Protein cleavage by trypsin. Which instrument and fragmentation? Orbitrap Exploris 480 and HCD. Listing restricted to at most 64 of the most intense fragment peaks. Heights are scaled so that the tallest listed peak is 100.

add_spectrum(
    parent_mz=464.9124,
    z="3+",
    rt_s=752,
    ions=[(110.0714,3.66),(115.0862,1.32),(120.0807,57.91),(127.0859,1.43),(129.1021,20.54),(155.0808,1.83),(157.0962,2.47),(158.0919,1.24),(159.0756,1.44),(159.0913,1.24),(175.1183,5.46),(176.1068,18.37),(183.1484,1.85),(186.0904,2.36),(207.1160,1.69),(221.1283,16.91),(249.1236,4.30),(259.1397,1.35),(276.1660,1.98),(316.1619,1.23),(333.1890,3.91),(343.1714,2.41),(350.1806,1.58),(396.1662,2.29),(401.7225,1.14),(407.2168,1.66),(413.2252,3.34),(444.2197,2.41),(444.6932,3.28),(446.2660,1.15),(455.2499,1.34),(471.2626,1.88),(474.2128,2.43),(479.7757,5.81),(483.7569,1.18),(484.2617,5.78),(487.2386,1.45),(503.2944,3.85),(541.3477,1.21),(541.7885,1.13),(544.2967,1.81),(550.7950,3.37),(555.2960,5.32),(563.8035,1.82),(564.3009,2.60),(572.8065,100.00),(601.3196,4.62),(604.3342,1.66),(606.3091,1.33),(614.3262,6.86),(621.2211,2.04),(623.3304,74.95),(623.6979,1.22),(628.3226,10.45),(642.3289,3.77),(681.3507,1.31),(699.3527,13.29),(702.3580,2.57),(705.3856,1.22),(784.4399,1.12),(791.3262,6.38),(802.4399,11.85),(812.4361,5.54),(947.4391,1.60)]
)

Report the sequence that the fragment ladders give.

Precursor m/z = 464.9124, charge = 3+, neutral mass = 1391.715 Da.

y ladder as read from the C-terminus, with water plus a proton (19.018) as the base:
y1 175.1183: +156.1005 = R
y2 276.1660: +101.0477 = T
y3 333.1890: +57.0230 = G
y4 446.2660: +113.0770 = L/I
y5 503.2944: +57.0284 = G
y6 604.3342: +101.0398 = T
y7 705.3856: +101.0514 = T
y8 802.4399: +97.0543 = P
Between the last y ion and the whole peptide (MH+): 590.28 = residues left unassigned

Result: [590.28 Da]PTTGLGTR, incomplete where a mass is shown. Each L may be isoleucine.

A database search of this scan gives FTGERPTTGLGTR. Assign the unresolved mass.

FTGER weighs 590.281, for the gap of 590.28.
Its calculated mass is 1391.716 Da, and the precursor gives 1391.715.

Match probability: 99%
Fragment matches: F immonium 120.08; y1-NH3 158.09; internal TG 159.08; y1 175.12; a2 221.13; b2 249.12; y2-NH3 259.14; y2 276.17; y3-NH3 316.16; y3 333.19; internal GER 343.17; y8 2+ 401.72; internal TGER 444.22; y4 446.27; y9-NH3 2+ 471.26; y9 2+ 479.78; y5 503.29; y10 2+ 544.30; y11-H2O 2+ 563.80; y11-NH3 2+ 564.30; y11 2+ 572.81; y6 604.33; y12-H2O 2+ 614.33; y12 2+ 623.33; y7 705.39; y8-H2O 784.44; y8 802.44
Probable co-eluting peptide: GVCQHHDLGPLGSAAHTR [z=4] - b2 157.10; y3 413.23; y4 484.26; y5 555.30; y6 642.33; y7 699.35; y8 812.44